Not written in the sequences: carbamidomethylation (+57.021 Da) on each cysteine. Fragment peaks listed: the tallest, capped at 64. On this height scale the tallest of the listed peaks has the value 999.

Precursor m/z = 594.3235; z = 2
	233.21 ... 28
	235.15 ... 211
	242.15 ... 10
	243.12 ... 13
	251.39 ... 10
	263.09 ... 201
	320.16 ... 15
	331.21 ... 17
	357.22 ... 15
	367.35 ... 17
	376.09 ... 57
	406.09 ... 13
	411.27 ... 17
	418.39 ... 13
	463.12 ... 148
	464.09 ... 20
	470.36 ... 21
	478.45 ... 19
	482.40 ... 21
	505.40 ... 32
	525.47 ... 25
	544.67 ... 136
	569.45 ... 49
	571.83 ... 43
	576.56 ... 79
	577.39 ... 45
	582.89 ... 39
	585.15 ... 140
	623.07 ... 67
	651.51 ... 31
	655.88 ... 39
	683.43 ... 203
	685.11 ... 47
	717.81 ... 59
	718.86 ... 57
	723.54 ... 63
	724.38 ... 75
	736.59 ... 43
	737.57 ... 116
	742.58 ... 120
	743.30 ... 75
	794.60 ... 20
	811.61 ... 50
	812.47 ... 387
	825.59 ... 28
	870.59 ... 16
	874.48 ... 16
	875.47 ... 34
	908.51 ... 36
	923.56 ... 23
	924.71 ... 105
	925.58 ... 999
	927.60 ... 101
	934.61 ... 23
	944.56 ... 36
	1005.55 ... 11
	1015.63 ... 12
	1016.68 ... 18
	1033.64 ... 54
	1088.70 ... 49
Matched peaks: 367.35 -> y3 +LVK[Label:13C(6)15N(2)], 482.40 -> y4 +D, 569.45 -> y5 +S, 683.43 -> y6 +N, 812.47 -> y7 +E, 925.58 -> y8 +L, 463.12 -> y8^2, 1088.70 -> y9 +Y, 544.67 -> y9^2, 263.09 -> b2 +VY, 376.09 -> b3 +L, 505.40 -> b4 +E, 934.61 -> b8, 1033.64 -> b9 +V, 908.51 -> y8-NH3, 235.15 -> a2, 585.15 -> prec-H2O^2
Proposed peptides: {"VYLENSDLVK[Label:13C(6)15N(2)]": "99%"}
Calculated mass: 1186.6325 Da; Precursor mass error: -0.0 ppm; Matched intensity: 62%; Bond coverage: 9 of 9; Measured neutral mass: 1186.632 Da

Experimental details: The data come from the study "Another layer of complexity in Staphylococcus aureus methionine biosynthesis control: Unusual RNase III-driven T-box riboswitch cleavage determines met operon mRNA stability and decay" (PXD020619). organism=Staphylococcus aureus subsp. aureus str. Newman. The protease used was trypsin. Expect fragment mass errors of up to 0.5 m/z.